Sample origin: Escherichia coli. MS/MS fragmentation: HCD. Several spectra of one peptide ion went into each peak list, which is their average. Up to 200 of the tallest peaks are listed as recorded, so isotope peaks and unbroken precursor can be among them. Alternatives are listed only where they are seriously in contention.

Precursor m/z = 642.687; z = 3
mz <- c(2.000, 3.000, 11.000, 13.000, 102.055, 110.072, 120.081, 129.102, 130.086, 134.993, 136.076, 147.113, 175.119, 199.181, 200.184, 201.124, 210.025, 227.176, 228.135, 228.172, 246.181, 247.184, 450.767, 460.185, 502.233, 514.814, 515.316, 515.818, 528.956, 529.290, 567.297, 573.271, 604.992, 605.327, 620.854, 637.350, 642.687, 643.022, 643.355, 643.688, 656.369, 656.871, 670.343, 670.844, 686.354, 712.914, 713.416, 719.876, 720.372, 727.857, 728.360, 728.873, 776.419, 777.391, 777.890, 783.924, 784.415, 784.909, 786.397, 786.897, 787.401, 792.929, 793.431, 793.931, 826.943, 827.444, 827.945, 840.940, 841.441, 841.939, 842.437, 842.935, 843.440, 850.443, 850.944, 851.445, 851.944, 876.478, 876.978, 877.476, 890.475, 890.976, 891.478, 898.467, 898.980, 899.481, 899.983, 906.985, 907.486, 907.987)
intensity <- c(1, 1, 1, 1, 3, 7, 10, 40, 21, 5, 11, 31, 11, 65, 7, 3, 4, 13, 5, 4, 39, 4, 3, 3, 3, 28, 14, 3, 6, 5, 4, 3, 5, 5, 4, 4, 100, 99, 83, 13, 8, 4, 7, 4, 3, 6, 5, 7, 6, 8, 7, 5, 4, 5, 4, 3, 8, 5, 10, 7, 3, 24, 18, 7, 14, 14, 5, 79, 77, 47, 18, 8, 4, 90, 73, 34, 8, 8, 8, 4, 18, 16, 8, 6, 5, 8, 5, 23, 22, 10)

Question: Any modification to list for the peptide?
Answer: Affirmative: carbamidomethylation on C4.

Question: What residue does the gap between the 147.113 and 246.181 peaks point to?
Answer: With a residue mass of 99.068, valine (V) matches the gap of 99.068.

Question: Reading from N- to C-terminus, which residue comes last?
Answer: Lysine [K].

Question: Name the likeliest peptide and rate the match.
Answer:
- LIDC(+57.02)LAPDRRVEIEVK (confidence 99%)

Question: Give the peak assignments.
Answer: 102.055 [immonium E]; 129.102 [y1-H2O]; 130.086 [y1-NH3]; 147.113 [y1]; 199.181 [a2]; 200.184 [a2 iso1]; 227.176 [b2]; 228.172 [y2-H2O]; 246.181 [y2]; 247.184 [y2 iso1]; 460.185 [DC(+57.02)LA internal]; 502.233 [b4]; 514.814 [y8 2+]; 515.316 [y8 2+ iso1]; 515.818 [y8 2+ iso2]; 528.956 [y13 3+]; 529.290 [y13 3+ iso1]; 567.297 [y14 3+]; 604.992 [y15 3+]; 605.327 [y15 3+ iso1]; 620.854 [y10 2+]; 642.687 [precursor 3+]; 643.022 [precursor 3+ iso1]; 643.355 [precursor 3+ iso2]; 643.688 [precursor 3+ iso3]; 656.369 [y11 2+]; 656.871 [y11 2+ iso1]; 686.354 [b6]; 712.914 [y12 2+]; 713.416 [y12 2+ iso1]; 719.876 [b12 2+]; 720.372 [b12 2+ iso1]; 776.419 [b13 2+]; 783.924 [y13-H2O 2+]; 784.415 [y13-NH3 2+]; 784.909 [y13-NH3 2+ iso1]; 792.929 [y13 2+]; 793.431 [y13 2+ iso1]; 793.931 [y13 2+ iso2]; 840.940 [b14 2+]; 841.441 [b14 2+ iso1]; 841.939 [b14 2+ iso2]; 842.437 [b14 2+ iso3]; 850.443 [y14 2+]; 850.944 [y14 2+ iso1]; 851.445 [y14 2+ iso2]; 851.944 [y14 2+ iso3]; 890.475 [b15 2+]; 890.976 [b15 2+ iso1]; 891.478 [b15 2+ iso2]; 906.985 [y15 2+]; 907.486 [y15 2+ iso1]; 907.987 [y15 2+ iso2]